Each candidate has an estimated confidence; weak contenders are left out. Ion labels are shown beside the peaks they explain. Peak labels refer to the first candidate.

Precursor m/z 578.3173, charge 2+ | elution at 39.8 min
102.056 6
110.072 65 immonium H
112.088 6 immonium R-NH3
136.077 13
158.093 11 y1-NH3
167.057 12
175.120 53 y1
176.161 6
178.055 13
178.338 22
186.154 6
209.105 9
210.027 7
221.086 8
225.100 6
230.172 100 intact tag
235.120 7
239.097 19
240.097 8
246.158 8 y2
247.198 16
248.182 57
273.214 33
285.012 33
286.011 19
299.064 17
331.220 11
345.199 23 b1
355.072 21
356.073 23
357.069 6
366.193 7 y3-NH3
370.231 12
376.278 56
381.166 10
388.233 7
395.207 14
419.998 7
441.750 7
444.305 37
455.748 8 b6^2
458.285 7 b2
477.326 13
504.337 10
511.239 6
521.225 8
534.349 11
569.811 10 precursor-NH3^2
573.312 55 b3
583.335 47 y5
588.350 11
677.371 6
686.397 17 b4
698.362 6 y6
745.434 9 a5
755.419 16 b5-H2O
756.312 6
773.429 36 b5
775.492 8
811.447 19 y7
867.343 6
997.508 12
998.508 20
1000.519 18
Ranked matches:
* (tmt)-DLDLSHAR: confident, 99%
Modified residues: a TMT 6/10/11-plex tag on the N-terminus; Chemical formula: C46[13C]4H83N14[15N]O16; Precursor mass error: -4.0 ppm; Measured neutral mass: 1154.620 Da; Residues the ladder does not order: none

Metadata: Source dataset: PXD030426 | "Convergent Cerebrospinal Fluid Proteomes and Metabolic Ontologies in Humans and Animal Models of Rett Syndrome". The study covers Homo sapiens and Rattus norvegicus. Enzyme used for proteolysis: trypsin. Fragmentation: HCD; instrument: Orbitrap Fusion Lumos.